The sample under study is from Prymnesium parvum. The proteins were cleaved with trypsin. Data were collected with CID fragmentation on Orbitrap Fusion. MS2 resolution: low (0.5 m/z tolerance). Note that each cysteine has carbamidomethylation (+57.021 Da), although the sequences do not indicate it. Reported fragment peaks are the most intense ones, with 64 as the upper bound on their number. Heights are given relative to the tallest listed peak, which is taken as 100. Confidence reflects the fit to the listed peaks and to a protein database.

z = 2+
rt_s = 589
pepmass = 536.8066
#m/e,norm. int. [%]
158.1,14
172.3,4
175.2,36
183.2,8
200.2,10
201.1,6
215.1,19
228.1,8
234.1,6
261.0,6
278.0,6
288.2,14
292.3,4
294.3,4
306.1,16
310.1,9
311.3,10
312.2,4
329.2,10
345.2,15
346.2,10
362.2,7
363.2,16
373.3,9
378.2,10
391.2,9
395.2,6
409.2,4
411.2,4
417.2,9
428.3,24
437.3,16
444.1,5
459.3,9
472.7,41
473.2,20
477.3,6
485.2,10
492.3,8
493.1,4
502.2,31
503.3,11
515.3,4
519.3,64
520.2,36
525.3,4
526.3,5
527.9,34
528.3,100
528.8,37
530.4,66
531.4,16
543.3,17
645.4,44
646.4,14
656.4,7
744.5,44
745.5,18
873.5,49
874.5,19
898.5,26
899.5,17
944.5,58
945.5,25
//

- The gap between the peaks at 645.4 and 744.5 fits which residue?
  The residue mass of valine (V) is 99.1, which matches the gap of 99.1.

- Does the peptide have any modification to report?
  No reportable modification.

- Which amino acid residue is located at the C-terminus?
  Arginine, symbol R.

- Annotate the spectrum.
  y1-NH3 at 158.1; a2 at 172.3; y1 at 175.2; b2-NH3 at 183.2; b2 at 200.2; b3-H2O at 311.3; b3 at 329.2; b4-NH3 at 411.2; y3 at 417.2; b4 at 428.3; y7++ at 437.3; y8++ at 472.7; a5 at 515.3; b5-H2O at 525.3; b5-NH3 at 526.3; parent-H2O++ at 527.9; y4 at 530.4; y4 13C at 531.4; b5 at 543.3; y5 at 645.4; y5 13C at 646.4; b6 at 656.4; y6 at 744.5; y6 13C at 745.5; y7 at 873.5; y7 13C at 874.5; b8 at 898.5; b8 13C at 899.5; y8 at 944.5; y8 13C at 945.5

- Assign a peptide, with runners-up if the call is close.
  #1 KAEVDLNKR (prob. 0.99)